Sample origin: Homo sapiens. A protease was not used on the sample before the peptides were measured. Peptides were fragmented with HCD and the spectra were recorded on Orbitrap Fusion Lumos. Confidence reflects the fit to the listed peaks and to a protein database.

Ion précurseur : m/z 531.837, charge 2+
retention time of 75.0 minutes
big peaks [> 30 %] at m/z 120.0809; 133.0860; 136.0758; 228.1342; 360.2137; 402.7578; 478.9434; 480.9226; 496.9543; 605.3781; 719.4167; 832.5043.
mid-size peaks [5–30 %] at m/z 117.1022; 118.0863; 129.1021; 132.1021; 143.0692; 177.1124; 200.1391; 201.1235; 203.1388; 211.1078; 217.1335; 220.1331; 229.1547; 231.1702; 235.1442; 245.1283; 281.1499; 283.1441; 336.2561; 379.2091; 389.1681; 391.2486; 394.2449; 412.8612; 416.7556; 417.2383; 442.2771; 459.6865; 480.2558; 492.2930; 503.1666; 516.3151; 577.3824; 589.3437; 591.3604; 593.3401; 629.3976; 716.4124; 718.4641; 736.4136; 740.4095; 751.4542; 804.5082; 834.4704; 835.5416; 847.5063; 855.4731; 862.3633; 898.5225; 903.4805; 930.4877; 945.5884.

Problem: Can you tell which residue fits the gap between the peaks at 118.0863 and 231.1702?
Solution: The gap amounts to 113.0839; the matching residue is leucine or isoleucine (L/I) at residue mass 113.0841.

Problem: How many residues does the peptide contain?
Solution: The peptide is 9 residues long.

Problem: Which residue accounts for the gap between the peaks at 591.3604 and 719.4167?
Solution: The spacing comes out at 128.0563. That corresponds to glutamine (Q), residue mass 128.0586.

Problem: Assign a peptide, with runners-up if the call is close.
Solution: VQLLHQLIV (prob. 0.99)

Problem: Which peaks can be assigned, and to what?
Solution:
mz,ion
118.09,y1
200.14,a2
211.11,b2-NH3
228.13,b2
231.17,y2
360.21,b6++
379.21,internal LHQ
416.76,b7++
492.29,internal QLLH
591.36,b5
719.42,b6
804.51,a7
832.50,b7
835.54,y7
945.59,b8

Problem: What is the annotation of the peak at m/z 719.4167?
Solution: Assignment for m/z 719.4167: b6, i.e. the first 6 residues (VQLLHQ), charge 1+.